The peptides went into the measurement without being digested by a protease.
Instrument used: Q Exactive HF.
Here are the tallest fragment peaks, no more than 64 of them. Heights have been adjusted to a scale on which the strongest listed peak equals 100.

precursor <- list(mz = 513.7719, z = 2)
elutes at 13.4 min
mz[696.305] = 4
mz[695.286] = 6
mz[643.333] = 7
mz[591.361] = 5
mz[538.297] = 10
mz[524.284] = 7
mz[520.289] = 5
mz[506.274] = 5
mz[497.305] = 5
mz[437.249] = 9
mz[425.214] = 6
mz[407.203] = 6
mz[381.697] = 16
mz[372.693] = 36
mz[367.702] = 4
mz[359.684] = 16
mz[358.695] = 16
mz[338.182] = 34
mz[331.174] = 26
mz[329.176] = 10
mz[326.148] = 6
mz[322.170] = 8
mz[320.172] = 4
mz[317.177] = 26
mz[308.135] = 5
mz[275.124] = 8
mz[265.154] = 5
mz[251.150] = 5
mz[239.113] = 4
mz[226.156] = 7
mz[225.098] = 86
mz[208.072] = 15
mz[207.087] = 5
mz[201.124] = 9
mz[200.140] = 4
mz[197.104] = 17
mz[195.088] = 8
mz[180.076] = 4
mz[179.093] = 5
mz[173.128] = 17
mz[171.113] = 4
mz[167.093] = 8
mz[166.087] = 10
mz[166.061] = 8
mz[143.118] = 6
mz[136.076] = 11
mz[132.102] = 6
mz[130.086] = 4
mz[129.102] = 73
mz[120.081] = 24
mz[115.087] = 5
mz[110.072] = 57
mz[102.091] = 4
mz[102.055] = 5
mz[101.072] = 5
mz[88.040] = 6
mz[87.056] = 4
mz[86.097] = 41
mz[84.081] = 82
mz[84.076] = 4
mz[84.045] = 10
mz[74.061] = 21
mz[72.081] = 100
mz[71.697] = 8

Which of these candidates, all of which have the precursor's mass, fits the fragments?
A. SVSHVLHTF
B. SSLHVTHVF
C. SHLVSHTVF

C, namely SHLVSHTVF. Match counts for b and y ions: 1 for A, 5 for B and 8 for C.

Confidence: 99%
Assigned peaks: imm. V (72.081); imm. T (74.061); imm. L/I (86.097); imm. H (110.072); imm. F (120.081); y1 (166.087); internal TV-CO (173.128); a2 (197.104); internal TV (201.124); b2-H2O (207.087); b2 (225.098); internal HT (239.113); internal HL (251.150); y2 (265.154); internal SHT-H2O (308.135); b3-H2O (320.172); b6-H2O++ (322.170); internal SHT (326.148); b6++ (331.174); b3 (338.182); b7-H2O++ (372.693); b7++ (381.697); internal VSHT (425.214); b4 (437.249); b5-H2O (506.274); b5 (524.284); b6-H2O (643.333)